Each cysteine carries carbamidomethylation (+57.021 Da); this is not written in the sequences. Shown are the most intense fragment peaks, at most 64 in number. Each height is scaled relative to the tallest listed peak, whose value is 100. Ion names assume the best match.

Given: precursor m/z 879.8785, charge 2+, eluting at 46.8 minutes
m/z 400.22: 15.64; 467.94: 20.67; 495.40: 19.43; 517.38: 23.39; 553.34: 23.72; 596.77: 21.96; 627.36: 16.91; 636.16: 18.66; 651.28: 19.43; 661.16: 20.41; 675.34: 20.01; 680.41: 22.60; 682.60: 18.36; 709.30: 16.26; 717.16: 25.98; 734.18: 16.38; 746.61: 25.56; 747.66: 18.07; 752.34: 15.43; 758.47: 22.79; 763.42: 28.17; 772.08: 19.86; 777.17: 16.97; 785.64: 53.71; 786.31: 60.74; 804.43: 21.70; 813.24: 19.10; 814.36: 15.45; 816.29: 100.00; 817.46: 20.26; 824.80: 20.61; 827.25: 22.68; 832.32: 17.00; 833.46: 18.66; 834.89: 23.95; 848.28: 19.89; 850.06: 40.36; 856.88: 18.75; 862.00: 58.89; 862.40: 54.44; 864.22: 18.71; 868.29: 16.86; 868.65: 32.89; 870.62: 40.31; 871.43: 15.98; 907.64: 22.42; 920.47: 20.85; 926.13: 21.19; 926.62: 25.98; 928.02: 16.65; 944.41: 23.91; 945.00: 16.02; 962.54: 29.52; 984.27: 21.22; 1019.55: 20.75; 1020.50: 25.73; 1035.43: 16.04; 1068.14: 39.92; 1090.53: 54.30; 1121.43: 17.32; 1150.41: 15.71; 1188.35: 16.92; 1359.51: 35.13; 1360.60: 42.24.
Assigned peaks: 400.22 is b(5); 517.38 is y(5); 651.28 is b(8)-H2O; 680.41 is y(15) 2+; 758.47 is y(8)-H2O; 786.31 is y(18) 2+; 833.46 is y(9); 870.62 is precursor-H2O 2+; 962.54 is y(10); 1019.55 is y(11); 1090.53 is y(12); 1359.51 is y(15)
Best match: MGPGGPGDAGEGSGDGAEIK
Certainty: probable, 90%
Elemental formula: C70H111N21O30S | Monoisotopic mass: 1757.7526 Da | Precursor mass error: -5.8 ppm | Backbone bonds with an ion: 7 of 19 | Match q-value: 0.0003 | Species: Prymnesium parvum | Precursor neutral mass: 1757.742 Da | Order not fixed by the main ion series: M1-G2, P3-G5, P6-D8, G12-D15, G16-K20

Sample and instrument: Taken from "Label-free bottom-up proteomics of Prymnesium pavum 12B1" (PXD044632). The sample was obtained from Prymnesium parvum. Experimental condition: strain: 12B1; material: lyophilized cell pellet; extract: tryptic peptides (urea/SDS lysate). Proteolysis was carried out with trypsin. Acquisition details: instrument Orbitrap Fusion, fragmentation CID. Expect fragment mass errors of up to 0.5 m/z.